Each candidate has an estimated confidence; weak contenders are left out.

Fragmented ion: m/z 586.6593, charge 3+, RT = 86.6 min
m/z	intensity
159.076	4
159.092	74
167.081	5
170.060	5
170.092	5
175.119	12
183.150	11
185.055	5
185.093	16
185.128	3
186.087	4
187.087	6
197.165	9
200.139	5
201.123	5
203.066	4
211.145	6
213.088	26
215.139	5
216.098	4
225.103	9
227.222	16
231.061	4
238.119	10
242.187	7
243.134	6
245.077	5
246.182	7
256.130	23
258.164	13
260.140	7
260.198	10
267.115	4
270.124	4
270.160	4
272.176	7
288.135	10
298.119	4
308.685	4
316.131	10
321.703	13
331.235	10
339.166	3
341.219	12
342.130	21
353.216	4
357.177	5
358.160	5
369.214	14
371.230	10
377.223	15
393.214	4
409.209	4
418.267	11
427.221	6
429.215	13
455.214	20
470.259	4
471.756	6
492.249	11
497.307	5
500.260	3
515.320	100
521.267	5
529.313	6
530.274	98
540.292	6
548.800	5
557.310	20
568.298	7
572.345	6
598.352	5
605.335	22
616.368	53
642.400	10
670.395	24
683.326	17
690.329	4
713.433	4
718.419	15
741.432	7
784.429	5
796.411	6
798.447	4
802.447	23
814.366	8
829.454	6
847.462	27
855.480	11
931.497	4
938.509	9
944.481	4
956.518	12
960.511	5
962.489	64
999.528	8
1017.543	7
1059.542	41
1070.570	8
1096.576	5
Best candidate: KLEWIAGGTWTPSALK
Chance of being right: 0.99
Mods: none; Theoretical neutral mass: 1756.9512 Da; Precursor error: +2.8 ppm; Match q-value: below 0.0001; Observed mass: 1756.956 Da; Order not fixed by the main ion series: K1-L2, L15-K16
Identified fragments:
- 159.092: immonium W
- 186.087: internal AGG
- 201.123: y4-17^2
- 216.098: internal GGT
- 238.119: internal PSA-18
- 242.187: b2
- 256.130: internal PSA
- 258.164: y5^2
- 260.198: y2
- 308.685: y6^2
- 331.235: y3
- 353.216: b3-18
- 357.177: internal TPSA
- 369.214: internal PSAL
- 371.230: b3
- 393.214: y7-17^2
- 418.267: y4
- 429.215: internal LEW
- 471.756: y9-18^2
- 497.307: y5-18
- 515.320: y5
- 529.313: a4
- 557.310: b4
- 598.352: y6-18
- 616.368: y6
- 642.400: a5
- 670.395: b5
- 713.433: a6
- 741.432: b6
- 798.447: b7
- 802.447: y7
- 855.480: b8
- 938.509: b9-18
- 956.518: b9
- 960.511: y9
- 999.528: y10-18
- 1017.543: y10
- 1070.570: y11-18
Probably co-isolated: IPDEIIDMVK/2 at m/z 586.82, with b2 211.145, y2 246.182, y3 377.223, b4 455.214, y4 492.249, b5 568.298, y5 605.335, y6 718.419, b7 796.411, y7 847.462, y8 962.489, y9 1059.542

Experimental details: Taxonomy: Danio rerio. Protein digestion was performed with trypsin. The technique used to fragment the peptides was HCD.